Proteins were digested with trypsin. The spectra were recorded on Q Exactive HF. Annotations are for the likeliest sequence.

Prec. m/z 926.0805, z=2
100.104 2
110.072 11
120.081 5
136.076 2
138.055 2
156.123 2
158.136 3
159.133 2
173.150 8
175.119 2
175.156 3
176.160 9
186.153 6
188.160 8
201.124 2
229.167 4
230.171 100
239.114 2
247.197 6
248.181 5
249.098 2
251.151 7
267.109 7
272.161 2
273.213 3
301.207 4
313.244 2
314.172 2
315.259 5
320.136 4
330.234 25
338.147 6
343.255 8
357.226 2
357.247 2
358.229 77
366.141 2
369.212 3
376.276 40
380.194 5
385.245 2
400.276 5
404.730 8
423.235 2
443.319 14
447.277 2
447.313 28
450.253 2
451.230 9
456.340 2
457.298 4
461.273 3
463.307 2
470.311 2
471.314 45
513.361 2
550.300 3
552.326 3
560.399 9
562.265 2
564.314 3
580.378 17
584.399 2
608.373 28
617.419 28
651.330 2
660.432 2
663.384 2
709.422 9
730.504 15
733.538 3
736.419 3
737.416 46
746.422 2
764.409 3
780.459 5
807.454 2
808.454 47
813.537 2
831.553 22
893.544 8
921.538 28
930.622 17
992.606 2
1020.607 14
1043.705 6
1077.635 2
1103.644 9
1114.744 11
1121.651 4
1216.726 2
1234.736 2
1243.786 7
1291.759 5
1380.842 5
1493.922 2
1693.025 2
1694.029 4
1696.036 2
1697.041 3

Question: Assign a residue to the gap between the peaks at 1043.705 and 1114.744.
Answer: The gap equals 71.039 and corresponds to alanine (A), which has a residue mass of 71.037.

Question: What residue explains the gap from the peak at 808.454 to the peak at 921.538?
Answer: Gap: 113.084 | Match: leucine or isoleucine (L/I) | Residue mass: 113.084

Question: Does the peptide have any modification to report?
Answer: Yes. On the peptide: a TMT 6/10/11-plex tag on the N-terminus and a TMT 6/10/11-plex tag on K13.

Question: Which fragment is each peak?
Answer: 376.276 y(1), 447.313 y(2), 560.399 y(3), 617.419 y(4), 730.504 y(5), 831.553 y(6), 930.622 y(7), 1043.705 y(8), 1114.744 y(9), 1243.786 y(10), 1380.842 y(11), 1493.922 y(12), 358.229 b(1), 471.314 b(2), 608.373 b(3), 737.416 b(4), 808.454 b(5), 921.538 b(6), 461.273 b(6)++, 1020.607 b(7), 1121.651 b(8), 1234.736 b(9), 1291.759 b(10), 813.537 y(6)-H2O, 457.298 y(7)-NH3++, 1103.644 b(8)-H2O, 552.326 b(8)-H2O++, 1216.726 b(9)-H2O, 330.234 a(1), 443.319 a(2), 580.378 a(3), 709.422 a(4), 780.459 a(5), 893.544 a(6), 992.606 a(7), 201.124 int VT, 239.114 int HE-CO, 249.098 int HE-H2O, 251.151 int LH, 267.109 int HE, 272.161 int TLG, 314.172 int EAI, 320.136 int HEA-H2O, 338.147 int HEA, 380.194 int LHE, 385.245 int AIVT, 451.230 int LHEA, 110.072 H immonium, 230.171 tag ion

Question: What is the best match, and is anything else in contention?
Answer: (tmt)-QLHEAIVTLGLAK(tmt)
Est. probability: 0.99
Not ruled out: none found

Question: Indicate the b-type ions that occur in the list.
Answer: b1, b2, b3, b4, b5, b6, b7, b8, b9 and b10.

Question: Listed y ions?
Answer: y1, y2, y3, y4, y5, y6, y7, y8, y9, y10, y11 and y12.

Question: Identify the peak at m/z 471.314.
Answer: The ion b(2) accounts for m/z 471.314: the first 2 residues (QL), charge 1+.